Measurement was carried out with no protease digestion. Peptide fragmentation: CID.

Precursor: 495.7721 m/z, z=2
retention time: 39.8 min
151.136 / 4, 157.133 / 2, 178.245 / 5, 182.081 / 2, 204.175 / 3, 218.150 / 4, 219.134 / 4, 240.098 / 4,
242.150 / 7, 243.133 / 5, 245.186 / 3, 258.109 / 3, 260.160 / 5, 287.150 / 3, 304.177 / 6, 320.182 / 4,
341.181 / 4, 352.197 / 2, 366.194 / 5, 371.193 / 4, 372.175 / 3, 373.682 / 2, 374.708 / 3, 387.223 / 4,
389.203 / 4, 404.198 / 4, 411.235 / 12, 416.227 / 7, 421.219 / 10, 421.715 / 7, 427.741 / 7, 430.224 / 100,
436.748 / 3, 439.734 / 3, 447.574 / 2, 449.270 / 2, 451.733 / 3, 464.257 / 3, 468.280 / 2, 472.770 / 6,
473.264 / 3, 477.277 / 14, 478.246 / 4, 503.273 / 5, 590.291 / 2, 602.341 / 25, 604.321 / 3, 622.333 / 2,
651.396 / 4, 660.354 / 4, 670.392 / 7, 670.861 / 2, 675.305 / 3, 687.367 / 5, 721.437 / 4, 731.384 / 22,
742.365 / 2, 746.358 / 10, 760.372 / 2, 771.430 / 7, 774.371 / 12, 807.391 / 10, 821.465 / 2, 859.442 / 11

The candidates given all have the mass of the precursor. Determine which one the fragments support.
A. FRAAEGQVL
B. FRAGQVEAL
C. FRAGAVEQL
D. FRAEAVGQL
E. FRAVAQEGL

C fits best.

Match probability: 0.99
Fragment matches:
b8^2	430.224
b6	602.341
b7	731.384
b8	859.442
b8-H2O^2	421.219
y2-H2O	242.150
b8-NH3^2	421.715
b2	304.177
y2-NH3	243.133
y2	260.160
b5	503.273
y7	687.367
b7^2	366.194
internal EQ-H2O	240.098
y3	389.203
y3-H2O	371.193
b2-NH3	287.150
y3-NH3	372.175
internal EQ	258.109